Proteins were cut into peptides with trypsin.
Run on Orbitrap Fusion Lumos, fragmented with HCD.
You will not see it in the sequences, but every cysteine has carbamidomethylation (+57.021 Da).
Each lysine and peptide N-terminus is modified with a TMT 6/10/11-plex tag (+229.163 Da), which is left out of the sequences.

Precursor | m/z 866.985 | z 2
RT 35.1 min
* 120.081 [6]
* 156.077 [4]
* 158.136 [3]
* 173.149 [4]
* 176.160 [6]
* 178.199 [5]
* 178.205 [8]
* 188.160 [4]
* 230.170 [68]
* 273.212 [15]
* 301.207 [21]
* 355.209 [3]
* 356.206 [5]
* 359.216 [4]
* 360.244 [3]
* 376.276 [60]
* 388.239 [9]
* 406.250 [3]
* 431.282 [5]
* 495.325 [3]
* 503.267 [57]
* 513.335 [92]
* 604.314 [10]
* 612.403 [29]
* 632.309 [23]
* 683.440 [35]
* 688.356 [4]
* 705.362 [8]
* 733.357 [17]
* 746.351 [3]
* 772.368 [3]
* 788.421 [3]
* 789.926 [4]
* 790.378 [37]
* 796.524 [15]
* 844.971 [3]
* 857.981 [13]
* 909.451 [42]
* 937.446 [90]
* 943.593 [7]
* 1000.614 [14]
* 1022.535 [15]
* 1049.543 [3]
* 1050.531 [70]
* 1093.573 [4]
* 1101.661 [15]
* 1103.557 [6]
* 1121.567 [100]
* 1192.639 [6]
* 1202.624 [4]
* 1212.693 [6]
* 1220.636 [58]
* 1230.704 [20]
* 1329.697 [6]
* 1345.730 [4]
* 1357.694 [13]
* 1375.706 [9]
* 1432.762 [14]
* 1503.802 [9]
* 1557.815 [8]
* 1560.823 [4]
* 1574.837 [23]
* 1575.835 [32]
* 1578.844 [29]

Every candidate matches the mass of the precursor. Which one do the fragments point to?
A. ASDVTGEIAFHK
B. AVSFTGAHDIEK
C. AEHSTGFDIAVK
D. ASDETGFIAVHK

Chosen: D (ASDETGFIAVHK).

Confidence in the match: confident
Assignments: 1121.57 b9; 513.34 y2; 937.45 b7; 1050.53 b8; 230.17 cleaved tag; 376.28 y1; 1220.64 b10; 503.27 b3; 909.45 a7; 790.38 b6; 683.44 y4; 612.40 y3; 632.31 b4; 301.21 b1; 1230.70 y9; 733.36 b5; 796.52 y5; 1022.54 a8; 273.21 a1; 1101.66 y8; 1432.76 y11; 1000.61 y7; 1357.69 b11; 857.98 parent-H2O^2; 604.31 a4; 388.24 b2; 705.36 a5; 943.59 y6; 1192.64 a10; 120.08 imm F; 1103.56 b9-H2O; 1212.69 y9-H2O; 1329.70 a11; 1093.57 a9; 1345.73 y10; 1202.62 b10-H2O; 495.33 y2-H2O; 360.24 a2; 772.37 b6-H2O